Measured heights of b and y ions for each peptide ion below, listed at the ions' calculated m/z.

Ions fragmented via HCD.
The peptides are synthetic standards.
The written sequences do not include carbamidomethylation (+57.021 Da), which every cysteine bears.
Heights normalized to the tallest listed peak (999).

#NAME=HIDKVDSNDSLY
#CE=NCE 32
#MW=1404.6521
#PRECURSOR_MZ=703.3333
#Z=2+
251.150:999 [b2] | 512.738:861 [b9++] | 556.254:812 [b10++] | 708.367:500 [b6] | 182.081:448 [y1] | 295.165:367 [y2] | 455.225:354 [b8++] | 1111.501:327 [b10] | 366.177:290 [b3] | 593.341:275 [b5] |
494.272:245 [b4] | 1024.469:226 [b9] | 795.400:160 [b7] | 909.442:156 [b8] | 612.796:147 [b11++] | 1155.516:128 [y10] | 354.687:105 [b6++] | 398.203:92 [b7++] | 1224.585:74 [b11] | 1268.600:52 [y11] |
1040.490:22 [y9] | 382.197:12 [y3]
END

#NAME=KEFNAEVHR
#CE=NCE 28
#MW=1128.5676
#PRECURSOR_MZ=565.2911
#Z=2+
175.119:999 [y1] | 872.437:809 [y7] | 1001.480:526 [y8] | 725.369:362 [y6] | 611.326:298 [y5] | 501.244:270 [y8++] | 540.289:245 [y4] | 411.246:195 [y3] | 258.145:181 [b2] | 312.178:175 [y2] |
955.463:165 [b8] | 590.293:104 [b5] | 436.722:82 [y7++]
END

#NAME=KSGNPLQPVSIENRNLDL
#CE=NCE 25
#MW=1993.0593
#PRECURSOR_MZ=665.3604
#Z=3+
725.394:999 [b7] | 1073.559:731 [y9] | 931.990:582 [b17++] | 874.476:541 [b16++] | 635.344:380 [y11++] | 873.442:337 [y7] | 363.201:327 [b7++] | 597.336:295 [b6] | 247.129:278 [y2] | 411.727:272 [b8++] |
744.400:196 [y6] | 1269.680:178 [y11] | 461.261:178 [b9++] | 132.102:176 [y1] | 817.934:165 [b15++] | 387.199:156 [b4] | 299.171:150 [b6++] | 986.527:134 [y8] | 921.515:124 [b9] | 504.777:119 [b10++] |
484.251:117 [b5] | 1008.547:92 [b10] | 760.913:69 [b14++] | 1172.627:46 [y10] | 625.841:44 [b12++] | 630.357:44 [y5] | 933.489:39 [y17++] | 537.283:38 [y9++] | 493.767:35 [y8++]
END

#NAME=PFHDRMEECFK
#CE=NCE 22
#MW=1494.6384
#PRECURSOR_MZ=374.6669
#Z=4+
521.724:999 [b8++] | 457.203:886 [b7++] | 466.869:883 [y10+++] | 454.212:716 [y3] | 294.181:628 [y2] | 557.736:589 [y8++] | 348.152:405 [b8+++] | 305.138:387 [b7+++] | 147.113:312 [y1] | 601.740:306 [b9++] |
191.597:295 [b3++] | 327.161:191 [b5++] | 392.682:149 [b6++] | 500.223:115 [y7++] | 417.846:113 [y9+++] | 583.254:112 [y4] | 218.443:110 [b5+++] | 227.610:93 [y3++] | 245.128:92 [b2] | 262.123:78 [b6+++] |
626.266:77 [y9++] | 712.297:60 [y5] | 382.187:49 [b3] | 147.594:28 [y2++] | 249.111:24 [b4++] | 497.214:21 [b4] | 401.495:19 [b9+++] | 1042.441:16 [b8]
END

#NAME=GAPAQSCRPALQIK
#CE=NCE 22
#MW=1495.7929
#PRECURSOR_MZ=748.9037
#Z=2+
684.874:999 [y12++] | 675.851:261 [b13++] | 619.309:207 [b12++] | 555.280:136 [b11++] | 1237.611:127 [b12] | 1072.593:123 [y9] | 260.197:113 [y2] | 147.113:110 [y1] | 297.156:96 [b4] | 1109.552:86 [b11] |
828.378:75 [b8] | 720.393:63 [y13++] | 1350.695:61 [b13] | 669.429:56 [y6] | 388.255:47 [y3] | 425.214:43 [b5] | 996.468:36 [b10] | 600.830:34 [y10++] | 226.119:16 [b3]
END

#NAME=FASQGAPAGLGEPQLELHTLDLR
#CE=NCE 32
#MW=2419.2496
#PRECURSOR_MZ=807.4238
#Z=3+
288.203:999 [y2] | 930.005:949 [y17++] | 1334.743:809 [y11] | 667.875:495 [y11++] | 219.113:312 [b2] | 754.421:258 [y6] | 996.547:252 [y8] | 867.505:230 [y7] | 845.960:199 [y15++] | 1520.807:187 [y13] |
1109.631:166 [y9] | 760.907:161 [y13++] | 617.362:158 [y5] | 175.119:123 [y1] | 562.262:79 [b6] | 994.034:79 [y19++] | 965.523:71 [y18++] | 306.145:68 [b3] | 403.230:67 [y3] | 434.203:67 [b4] |
817.449:61 [y14++] | 491.225:61 [b5] | 881.478:56 [y16++] | 1463.785:47 [y12] | 1237.690:40 [y10] | 1101.579:37 [y21++] | 1690.912:35 [y15] | 377.714:33 [y6++] | 516.314:33 [y4] | 732.396:21 [y12++]
END

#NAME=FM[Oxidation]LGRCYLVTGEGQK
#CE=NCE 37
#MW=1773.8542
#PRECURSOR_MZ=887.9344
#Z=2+
619.305:999 [y6] | 332.193:919 [y3] | 147.113:781 [y1] | 518.257:632 [y5] | 1057.496:295 [b8] | 718.373:294 [y7] | 461.235:272 [y4] | 1156.564:232 [b9] | 994.520:232 [y9] | 529.252:128 [b8++] |
295.111:122 [b2] | 944.412:100 [b7] | 472.710:95 [b7++] | 621.318:87 [b5]
END

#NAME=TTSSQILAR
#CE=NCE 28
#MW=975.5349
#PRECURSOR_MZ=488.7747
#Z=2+
774.447:999 [y7] | 203.103:280 [b2] | 687.415:254 [y6] | 472.324:195 [y4] | 359.240:151 [y3] | 600.383:133 [y5] | 246.156:79 [y2] | 875.495:52 [y8] | 438.251:23 [y8++] | 387.727:16 [y7++] |
300.695:14 [y5++] | 505.225:13 [b5] | 344.211:12 [y6++] | 618.309:8 [b6] | 290.135:6 [b3] | 731.393:6 [b7] | 377.167:6 [b4] | 802.430:2 [b8]
END

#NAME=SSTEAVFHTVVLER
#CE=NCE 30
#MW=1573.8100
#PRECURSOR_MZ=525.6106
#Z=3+
585.835:999 [y10++] | 700.880:751 [y12++] | 716.430:667 [y6] | 650.356:639 [y11++] | 853.489:390 [y7] | 500.782:362 [y8++] | 1000.557:342 [y8] | 427.248:329 [y7++] | 175.071:319 [b2] | 516.314:303 [y4] |
615.382:285 [y5] | 550.317:243 [y9++] | 175.119:157 [y1] | 417.246:145 [y3] | 744.396:144 [y13++] | 1099.626:48 [y9] | 304.162:28 [y2] | 1170.663:26 [y10]
END

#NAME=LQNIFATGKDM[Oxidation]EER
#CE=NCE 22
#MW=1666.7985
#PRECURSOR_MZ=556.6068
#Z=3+
713.835:999 [y12++] | 600.272:283 [y10++] | 242.150:239 [b2] | 777.865:120 [y13++] | 656.814:112 [y11++] | 526.737:68 [y9++] | 356.193:64 [b3] | 469.277:39 [b4] | 491.219:28 [y8++] | 304.162:19 [y2] |
440.695:17 [y7++] | 695.266:11 [y5] | 682.829:11 [b12++] | 981.431:9 [y8] | 880.383:7 [y7] | 1199.536:7 [y10] | 175.119:6 [y1] | 580.240:6 [y4] | 1052.468:6 [y9] | 616.345:6 [b5] |
823.361:3 [y6] | 544.790:3 [b10++] | 412.184:3 [y6++] | 687.382:2 [b6] | 433.204:2 [y3] | 747.351:2 [b13++]
END